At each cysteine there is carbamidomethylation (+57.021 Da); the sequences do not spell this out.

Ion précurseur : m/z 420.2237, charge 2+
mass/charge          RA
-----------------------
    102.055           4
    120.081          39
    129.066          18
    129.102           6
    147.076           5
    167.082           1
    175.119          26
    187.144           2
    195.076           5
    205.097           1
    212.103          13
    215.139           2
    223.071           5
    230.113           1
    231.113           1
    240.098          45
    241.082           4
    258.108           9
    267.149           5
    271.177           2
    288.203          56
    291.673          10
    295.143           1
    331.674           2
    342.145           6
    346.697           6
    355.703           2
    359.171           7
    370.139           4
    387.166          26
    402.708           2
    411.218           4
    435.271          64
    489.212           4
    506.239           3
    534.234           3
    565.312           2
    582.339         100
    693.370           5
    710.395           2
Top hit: EQFFLR
Est. probability: 99%
Modifications: none
Elemental formula: C40H58N10O10
Calculated monoisotopic mass: 838.4337 Da
Precursor mass error: -1.1 ppm
Cleavages seen: 5 of 5
Residues whose order the peaks leave open: none
Assigned peaks:
- 582.34: y4
- 435.27: y3
- 288.20: y2
- 240.10: b2-18
- 120.08: Imm-F
- 387.17: b3-18
- 175.12: y1
- 291.67: y4(2+)
- 258.11: b2
- 693.37: y5-17
- 267.15: internal FF-28
- 241.08: b2-17
- 102.06: a1
- 411.22: p-18(2+)
- 534.23: b4-18
- 710.40: y5
- 271.18: y2-17
- 565.31: y4-17
- 355.70: y5(2+)
- 295.14: internal FF
- 230.11: a2

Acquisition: Sample conditions: run type: standard. Fragmentation technique: HCD. These are synthetic peptides, not a digest.